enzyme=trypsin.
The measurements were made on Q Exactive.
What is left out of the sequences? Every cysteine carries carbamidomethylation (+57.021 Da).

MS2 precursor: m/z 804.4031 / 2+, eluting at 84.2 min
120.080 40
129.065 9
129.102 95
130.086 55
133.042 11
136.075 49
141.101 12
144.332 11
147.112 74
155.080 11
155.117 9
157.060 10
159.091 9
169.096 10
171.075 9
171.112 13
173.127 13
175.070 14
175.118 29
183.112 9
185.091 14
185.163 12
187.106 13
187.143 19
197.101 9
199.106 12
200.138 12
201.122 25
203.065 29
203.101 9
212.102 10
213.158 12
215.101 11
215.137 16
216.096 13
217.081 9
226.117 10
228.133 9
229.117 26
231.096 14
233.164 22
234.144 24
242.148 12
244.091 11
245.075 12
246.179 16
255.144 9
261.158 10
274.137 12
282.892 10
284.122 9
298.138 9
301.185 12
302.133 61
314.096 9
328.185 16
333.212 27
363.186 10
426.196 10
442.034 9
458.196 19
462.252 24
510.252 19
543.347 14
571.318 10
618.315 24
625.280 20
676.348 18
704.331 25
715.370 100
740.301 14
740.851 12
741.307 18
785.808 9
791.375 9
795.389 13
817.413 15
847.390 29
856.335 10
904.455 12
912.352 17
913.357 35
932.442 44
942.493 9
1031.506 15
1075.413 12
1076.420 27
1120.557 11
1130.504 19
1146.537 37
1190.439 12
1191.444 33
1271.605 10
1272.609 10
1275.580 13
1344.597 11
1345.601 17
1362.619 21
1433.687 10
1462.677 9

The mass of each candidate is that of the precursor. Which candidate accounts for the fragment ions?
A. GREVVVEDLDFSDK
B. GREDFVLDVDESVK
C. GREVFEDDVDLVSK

Selected: B, GREDFVLDVDESVK. The b and y ions that match come to 1 for A, 15 for B and 5 for C.

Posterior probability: 0.99
Labelled peaks: [(129.102, "y1-H2O"), (147.112, "y1"), (130.086, "y1-NH3"), (932.442, "b8"), (120.080, "Imm-F"), (1146.537, "b10"), (333.212, "y3"), (704.331, "b6"), (462.252, "y4"), (1362.619, "b12"), (458.196, "b4"), (676.348, "y6"), (1345.601, "b12-H2O M+1"), (246.179, "y2"), (328.185, "internal-VLD"), (1031.506, "b9"), (817.413, "b7"), (795.389, "parent-H2O^2"), (1275.580, "b11"), (904.455, "y8"), (1344.597, "b12-H2O"), (197.101, "b2-NH3"), (791.375, "y7")]